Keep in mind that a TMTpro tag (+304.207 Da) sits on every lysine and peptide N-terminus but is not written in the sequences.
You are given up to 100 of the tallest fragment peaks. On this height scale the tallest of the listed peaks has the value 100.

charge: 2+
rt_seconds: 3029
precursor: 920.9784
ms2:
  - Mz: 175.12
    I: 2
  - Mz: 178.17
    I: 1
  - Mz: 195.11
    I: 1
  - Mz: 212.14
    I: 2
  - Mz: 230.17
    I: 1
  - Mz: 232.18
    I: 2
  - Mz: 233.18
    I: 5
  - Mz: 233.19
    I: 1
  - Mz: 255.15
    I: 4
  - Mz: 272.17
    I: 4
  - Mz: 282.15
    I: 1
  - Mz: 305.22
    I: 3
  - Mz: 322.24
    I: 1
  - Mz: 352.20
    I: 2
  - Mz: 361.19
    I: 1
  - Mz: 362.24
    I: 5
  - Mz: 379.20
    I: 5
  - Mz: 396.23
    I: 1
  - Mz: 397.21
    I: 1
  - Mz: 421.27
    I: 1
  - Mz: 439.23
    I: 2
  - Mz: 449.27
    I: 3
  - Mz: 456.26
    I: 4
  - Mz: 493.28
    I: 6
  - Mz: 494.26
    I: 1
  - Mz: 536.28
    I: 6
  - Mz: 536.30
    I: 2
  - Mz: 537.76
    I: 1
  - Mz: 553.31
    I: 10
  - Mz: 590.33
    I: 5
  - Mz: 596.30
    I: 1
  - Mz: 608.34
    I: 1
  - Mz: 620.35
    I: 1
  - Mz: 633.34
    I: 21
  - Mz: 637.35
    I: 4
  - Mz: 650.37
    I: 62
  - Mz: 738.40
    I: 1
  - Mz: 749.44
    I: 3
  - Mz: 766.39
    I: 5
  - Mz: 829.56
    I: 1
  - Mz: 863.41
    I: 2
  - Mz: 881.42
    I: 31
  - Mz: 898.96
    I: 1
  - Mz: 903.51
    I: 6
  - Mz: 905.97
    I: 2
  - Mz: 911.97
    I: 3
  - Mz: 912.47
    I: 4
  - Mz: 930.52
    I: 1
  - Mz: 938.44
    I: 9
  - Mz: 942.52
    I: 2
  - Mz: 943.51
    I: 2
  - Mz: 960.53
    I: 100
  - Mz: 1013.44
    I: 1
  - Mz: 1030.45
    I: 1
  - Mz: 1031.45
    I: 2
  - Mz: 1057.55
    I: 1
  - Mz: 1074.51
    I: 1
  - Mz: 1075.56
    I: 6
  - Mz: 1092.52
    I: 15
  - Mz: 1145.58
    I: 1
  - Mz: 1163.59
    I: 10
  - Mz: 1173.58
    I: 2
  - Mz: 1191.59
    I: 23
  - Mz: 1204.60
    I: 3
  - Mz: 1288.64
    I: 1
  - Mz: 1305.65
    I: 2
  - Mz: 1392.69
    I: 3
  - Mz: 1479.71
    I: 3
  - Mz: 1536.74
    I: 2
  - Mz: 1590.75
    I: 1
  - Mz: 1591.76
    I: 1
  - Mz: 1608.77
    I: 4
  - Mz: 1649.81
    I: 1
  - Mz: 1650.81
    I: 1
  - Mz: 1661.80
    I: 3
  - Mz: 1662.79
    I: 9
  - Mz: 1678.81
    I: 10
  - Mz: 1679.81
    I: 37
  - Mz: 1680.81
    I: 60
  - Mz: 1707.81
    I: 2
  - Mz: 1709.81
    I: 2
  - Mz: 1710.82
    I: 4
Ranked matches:
1. GSSTEDGPGVPPPSPR | confident, 99%
Modifications: only the fixed ones
Elemental formula: C72[13C]7H126N20[15N]2O28
Precursor mass error: +7.3 ppm
Share of listed intensity explained: 67%
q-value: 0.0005
Protein: SH3 and multiple ankyrin repeat domains protein 1 (Shank1, D3YZU1)
Protein positions: 1515-1530
Matched peaks: {"y10+": 960.53, "y6+": 650.37, "b6+": 881.42, "b10+": 1191.59, "y6-NH3+": 633.34, "b9+": 1092.52, "a10+": 1163.59, "y5+": 553.31, "b7+": 938.44, "y5-NH3+": 536.28, "y11+": 1075.56, "y9+": 903.51, "b5+": 766.39, "b1+": 362.24, "PPPS internal": 379.20, "b4+": 637.35, "y2+": 272.17, "precursor-NH3++": 912.47, "y2-NH3+": 255.15, "y4+": 456.26, "b2+": 449.27, "precursor-H2O++": 911.97, "y7+": 749.44, "y15+": 1479.71, "y12+": 1204.60, "y14+": 1392.69, "intact tag": 305.22, "y13+": 1305.65, "b3+": 536.30, "y10-H2O+": 942.52, "y10-NH3+": 943.51, "y1+": 175.12, "b6-H2O+": 863.41, "y4-NH3+": 439.23, "b10-H2O+": 1173.58, "PP internal": 195.11, "b9-H2O+": 1074.51, "a2+": 421.27, "a5+": 738.40, "b11+": 1288.64, "y11-H2O+": 1057.55, "PPS internal": 282.15}

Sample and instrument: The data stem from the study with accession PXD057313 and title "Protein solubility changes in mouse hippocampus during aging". Sample origin: Mus musculus. Proteolytic enzyme: trypsin. The mass spectrometer used was Orbitrap Exploris 480, with HCD as the fragmentation method.